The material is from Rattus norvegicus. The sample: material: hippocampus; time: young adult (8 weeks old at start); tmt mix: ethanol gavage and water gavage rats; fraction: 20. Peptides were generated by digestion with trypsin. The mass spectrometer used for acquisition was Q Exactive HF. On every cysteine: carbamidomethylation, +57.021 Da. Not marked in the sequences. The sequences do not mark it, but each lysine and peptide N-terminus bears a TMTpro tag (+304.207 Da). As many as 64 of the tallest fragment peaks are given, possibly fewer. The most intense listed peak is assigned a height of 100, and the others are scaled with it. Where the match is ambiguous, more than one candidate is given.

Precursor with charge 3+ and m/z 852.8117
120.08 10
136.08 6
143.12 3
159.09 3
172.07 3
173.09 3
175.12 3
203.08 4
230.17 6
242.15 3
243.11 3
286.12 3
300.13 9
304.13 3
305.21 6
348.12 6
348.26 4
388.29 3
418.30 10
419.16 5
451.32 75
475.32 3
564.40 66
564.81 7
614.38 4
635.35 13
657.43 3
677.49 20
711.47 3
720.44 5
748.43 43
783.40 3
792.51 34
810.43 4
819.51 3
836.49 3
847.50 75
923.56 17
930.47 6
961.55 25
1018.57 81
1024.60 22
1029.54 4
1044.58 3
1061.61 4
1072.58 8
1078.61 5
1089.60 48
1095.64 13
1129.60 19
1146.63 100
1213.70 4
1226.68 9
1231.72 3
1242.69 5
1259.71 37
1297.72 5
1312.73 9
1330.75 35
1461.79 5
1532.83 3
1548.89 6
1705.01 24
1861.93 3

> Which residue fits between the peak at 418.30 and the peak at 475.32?
Subtraction gives 57.02, which matches the residue mass of glycine (G) (57.02).

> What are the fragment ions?
451.32 is y1+, 564.40 is y2+, 677.49 is y3+, 792.51 is y4+, 923.56 is y5+, 1024.60 is y6+, 1095.64 is y7+, 1226.68 is y8+, 1297.72 is y9+, 418.30 is b1+, 475.32 is b2+, 635.35 is b3+, 748.43 is b4+, 847.50 is b5+, 961.55 is b6+, 1018.57 is b7+, 1089.60 is b8+, 1146.63 is b9+, 1259.71 is b10+, 1330.75 is b11+, 1461.79 is b12+, 1532.83 is b13+, 1078.61 is y7-NH3+, 1072.58 is b8-NH3+, 1129.60 is b9-NH3+, 1242.69 is b10-NH3+, 1312.73 is b11-H2O+, 1861.93 is b16-H2O+, 720.44 is a4+, 819.51 is a5+, 1061.61 is a8+, 1231.72 is a10+, 172.07 is internal-NG, 173.09 is internal-AT, 203.08 is internal-AM, 242.15 is internal-AGL, 243.11 is internal-NGA, 286.12 is internal-MAT-H2O, 300.13 is internal-NGAG, 304.13 is internal-MAT, 348.12 is internal-TMD, 419.16 is internal-ATMD, 305.21 is cleaved tag

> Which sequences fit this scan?
IGCLVNGAGLAMATMDIIK, probability 99%

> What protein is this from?
Succinate--CoA ligase [ADP-forming] subunit beta, mitochondrial (Sucla2, A0A8I6A1U8), residues 306 to 324.

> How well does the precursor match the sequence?
m/z calculated: 852.8118. Resulting error: -0.1 ppm.

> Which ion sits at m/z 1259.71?
The annotation at m/z 1259.71 is b10+, which stands for the first 10 residues (IGCLVNGAGL), charge 1+.